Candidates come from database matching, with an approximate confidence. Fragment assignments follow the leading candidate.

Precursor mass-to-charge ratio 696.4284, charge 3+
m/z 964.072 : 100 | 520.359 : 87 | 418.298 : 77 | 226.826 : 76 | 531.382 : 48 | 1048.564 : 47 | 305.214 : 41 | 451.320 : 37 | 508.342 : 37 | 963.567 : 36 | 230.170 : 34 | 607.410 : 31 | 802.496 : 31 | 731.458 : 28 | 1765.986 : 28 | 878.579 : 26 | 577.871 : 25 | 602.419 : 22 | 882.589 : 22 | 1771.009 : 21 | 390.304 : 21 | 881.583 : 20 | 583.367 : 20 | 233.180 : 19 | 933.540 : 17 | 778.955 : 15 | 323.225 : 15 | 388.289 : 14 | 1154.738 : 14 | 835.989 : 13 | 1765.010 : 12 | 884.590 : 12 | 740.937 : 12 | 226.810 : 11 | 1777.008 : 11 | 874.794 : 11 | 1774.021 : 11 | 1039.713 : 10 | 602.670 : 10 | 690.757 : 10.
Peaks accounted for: 451.320 [y1] | 508.342 [y2] | 607.410 [y3] | 1039.713 [y4] | 520.359 [y4^2+] | 1154.738 [y5] | 577.871 [y5^2+] | 778.955 [y9^2+] | 418.298 [b1] | 531.382 [b2] | 602.419 [b3] | 731.458 [b4] | 802.496 [b5] | 933.540 [b6] | 1048.564 [b7] | 740.937 [b8^2+] | 390.304 [a1] | 690.757 [p-17^3+] | 305.214 [whole tag]
Interpretation: (+304.21)-LIAEAMDK(+304.21)VGK(+304.21)
Probability: 0.99
Elemental formula: C75[13C]21H166N16[15N]6O25S; Monoisotopic mass: 2086.2642 Da; Mass error: -0.4 ppm; Matched intensity: 54%; Bond coverage: 10 of 10; Order taken from the database: none

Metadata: Proteolytic enzyme: trypsin. What were the spectra measured on? Orbitrap Fusion Lumos.